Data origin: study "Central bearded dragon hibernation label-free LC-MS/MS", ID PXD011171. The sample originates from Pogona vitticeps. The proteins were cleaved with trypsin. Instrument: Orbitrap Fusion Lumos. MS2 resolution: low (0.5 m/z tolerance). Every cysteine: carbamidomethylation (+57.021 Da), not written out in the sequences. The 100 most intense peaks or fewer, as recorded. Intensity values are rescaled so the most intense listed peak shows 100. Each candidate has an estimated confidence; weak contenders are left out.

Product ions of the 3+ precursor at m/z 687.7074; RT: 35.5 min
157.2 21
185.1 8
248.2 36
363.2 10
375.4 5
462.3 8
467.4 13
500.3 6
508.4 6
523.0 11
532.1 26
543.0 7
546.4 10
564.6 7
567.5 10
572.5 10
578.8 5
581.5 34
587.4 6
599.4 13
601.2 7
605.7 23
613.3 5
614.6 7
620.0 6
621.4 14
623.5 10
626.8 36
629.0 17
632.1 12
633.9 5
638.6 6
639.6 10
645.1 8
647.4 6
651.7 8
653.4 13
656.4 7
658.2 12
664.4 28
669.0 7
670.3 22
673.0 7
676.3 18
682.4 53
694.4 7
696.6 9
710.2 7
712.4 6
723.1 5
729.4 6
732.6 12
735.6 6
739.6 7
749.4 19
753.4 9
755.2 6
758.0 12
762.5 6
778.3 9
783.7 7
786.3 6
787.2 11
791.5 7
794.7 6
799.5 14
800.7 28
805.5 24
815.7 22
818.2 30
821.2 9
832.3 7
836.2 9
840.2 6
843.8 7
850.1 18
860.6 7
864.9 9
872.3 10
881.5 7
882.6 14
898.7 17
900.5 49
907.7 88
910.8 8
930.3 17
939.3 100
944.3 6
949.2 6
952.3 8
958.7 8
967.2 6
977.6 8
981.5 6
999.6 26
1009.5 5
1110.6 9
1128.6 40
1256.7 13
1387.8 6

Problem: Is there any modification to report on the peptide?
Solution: No, none to report.

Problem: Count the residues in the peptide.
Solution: It contains 19 residues.

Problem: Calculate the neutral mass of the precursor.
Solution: 2060.100 Da, from (m/z − 1.00728) × 3.

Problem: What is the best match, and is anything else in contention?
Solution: ALGGKHQIKEVTEAHVDTK (firm, 99%)

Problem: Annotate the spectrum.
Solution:
  248.2 y2+
  363.2 y3+
  462.3 y4+
  599.4 y5+
  670.3 y6+
  799.5 y7+
  900.5 y8+
  999.6 y9+
  1128.6 y10+
  1256.7 y11+
  629.0 y11++
  749.4 y13++
  818.2 y14++
  939.3 y17++
  626.8 y17+++
  185.1 b2+
  805.5 b8+
  467.4 b9++
  532.1 b10++
  581.5 b11++
  632.1 b12++
  696.6 b13++
  800.7 b15++
  850.1 b16++
  907.7 b17++
  653.4 y6-NH3+
  981.5 y9-H2O+
  546.4 b6-H2O+
  523.0 b10-H2O++
  572.5 b11-H2O++
  898.7 b17-H2O++
  157.2 a2+
  664.4 a7+ or y18+++